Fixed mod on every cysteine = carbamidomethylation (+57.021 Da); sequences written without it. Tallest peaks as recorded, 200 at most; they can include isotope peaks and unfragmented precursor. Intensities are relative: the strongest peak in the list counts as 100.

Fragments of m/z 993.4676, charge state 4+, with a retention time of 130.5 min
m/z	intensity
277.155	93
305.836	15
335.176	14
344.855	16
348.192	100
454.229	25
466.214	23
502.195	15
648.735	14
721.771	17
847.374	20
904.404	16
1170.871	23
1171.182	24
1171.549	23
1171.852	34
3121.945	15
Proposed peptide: IYAIPQEVMHGTGDELFDHIVQCIADFLEYMGMK
Assignment confidence: 60%
Close rivals: another sequence or form, 40%
Precursor neutral mass: 3969.841 Da
Assigned peaks:
335.176,y(3) +GMK
466.214,y(4) +M
1170.871,y(30)³⁺
277.155,b(2) +IY
348.192,b(3) +A
454.229,internal PQEV

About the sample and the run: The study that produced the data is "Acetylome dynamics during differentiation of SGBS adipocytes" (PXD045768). The sample analysed here came from Homo sapiens. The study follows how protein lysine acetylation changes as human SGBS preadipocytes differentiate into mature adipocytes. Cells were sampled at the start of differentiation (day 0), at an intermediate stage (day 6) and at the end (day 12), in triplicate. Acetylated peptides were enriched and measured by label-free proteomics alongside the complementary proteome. Experimental condition: strain: SGBS; material: differentiating adipocytes (cells); treatment: adipogenic differentiation; extract: acetyl-lysine immunoaffinity enriched peptides. The proteins had been digested by trypsin. These spectra were measured on Q Exactive HF.